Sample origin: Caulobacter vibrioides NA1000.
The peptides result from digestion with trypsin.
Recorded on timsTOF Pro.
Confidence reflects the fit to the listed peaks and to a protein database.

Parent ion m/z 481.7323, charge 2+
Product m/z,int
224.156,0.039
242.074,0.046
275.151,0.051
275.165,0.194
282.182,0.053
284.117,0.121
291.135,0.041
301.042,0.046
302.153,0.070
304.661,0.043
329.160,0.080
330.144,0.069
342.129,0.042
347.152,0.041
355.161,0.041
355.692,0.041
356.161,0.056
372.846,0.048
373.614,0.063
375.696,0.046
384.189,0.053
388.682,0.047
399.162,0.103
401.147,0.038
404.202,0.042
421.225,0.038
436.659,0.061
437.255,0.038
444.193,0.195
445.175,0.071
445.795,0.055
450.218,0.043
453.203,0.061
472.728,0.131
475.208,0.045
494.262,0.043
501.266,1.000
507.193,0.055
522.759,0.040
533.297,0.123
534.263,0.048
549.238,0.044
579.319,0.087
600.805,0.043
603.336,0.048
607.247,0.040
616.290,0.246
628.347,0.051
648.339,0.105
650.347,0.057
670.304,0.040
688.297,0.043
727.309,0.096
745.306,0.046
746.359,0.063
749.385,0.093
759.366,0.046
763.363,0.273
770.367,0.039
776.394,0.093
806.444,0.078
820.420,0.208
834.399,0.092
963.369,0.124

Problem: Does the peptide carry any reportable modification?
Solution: No.

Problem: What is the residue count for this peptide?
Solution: The peptide is 9 residues long.

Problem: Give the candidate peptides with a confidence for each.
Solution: QAFDPEGAK
Estimated confidence: 0.99

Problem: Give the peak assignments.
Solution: 501.266: y5 | 616.290: y6 | 763.363: y7 | 834.399: y8 | 688.297: b6 | 745.306: b7 | 329.160: b3-H2O | 330.144: b3-NH3 | 444.193: b4-H2O | 445.175: b4-NH3 | 727.309: b7-H2O | 472.728: prec-H2O²⁺ | 342.129: internal DPE | 355.161: internal PEGA

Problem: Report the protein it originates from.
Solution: UDP-glucose 6-dehydrogenase (CCNA_02465, A0A0H3C9U8), residues 351 to 359 (other genes whose proteins hold it: 1).

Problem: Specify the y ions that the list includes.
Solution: y5, y6, y7 and y8.

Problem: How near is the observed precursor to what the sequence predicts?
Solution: Taking 481.7325 as the calculated m/z, the error equals -0.5 ppm.